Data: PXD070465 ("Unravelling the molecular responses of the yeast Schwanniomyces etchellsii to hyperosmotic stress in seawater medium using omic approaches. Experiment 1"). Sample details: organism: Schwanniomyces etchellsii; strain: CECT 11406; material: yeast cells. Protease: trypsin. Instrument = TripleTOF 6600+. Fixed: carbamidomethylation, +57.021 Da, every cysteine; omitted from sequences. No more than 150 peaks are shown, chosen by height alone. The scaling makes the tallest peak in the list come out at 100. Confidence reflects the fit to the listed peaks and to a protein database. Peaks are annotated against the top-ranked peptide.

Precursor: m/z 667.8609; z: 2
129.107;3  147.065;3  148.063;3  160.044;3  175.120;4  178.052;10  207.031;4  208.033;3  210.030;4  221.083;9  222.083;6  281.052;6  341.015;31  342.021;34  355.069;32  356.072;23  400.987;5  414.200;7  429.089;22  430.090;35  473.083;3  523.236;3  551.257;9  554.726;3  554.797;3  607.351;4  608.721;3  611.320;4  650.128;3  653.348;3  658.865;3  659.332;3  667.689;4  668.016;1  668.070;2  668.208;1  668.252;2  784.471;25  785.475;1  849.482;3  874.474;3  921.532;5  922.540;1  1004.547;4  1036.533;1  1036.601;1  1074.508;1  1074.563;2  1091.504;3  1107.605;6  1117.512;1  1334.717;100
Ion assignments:
m/z 175.120: y1
m/z 414.200: b4
m/z 551.257: b5
m/z 611.320: y11(2+)
m/z 658.865: precursor-H2O(2+)
m/z 784.471: y7
m/z 785.475: y7 isotope
m/z 874.474: b8
m/z 921.532: y8
m/z 922.540: y8 isotope
m/z 1036.533: y9
m/z 1107.605: y10
m/z 1334.717: precursor
Proposed peptide: LNADHPLLTGQR (confidence 0.99)
Chemical formula: C57H95N19O18
Mass error: -2.2 ppm
Share of listed intensity explained: 37%
Bonds covered: 7 of 11
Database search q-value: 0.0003
Observed mass: 1333.707 Da
Stretches of unproven order: P6-L8, T9-Q11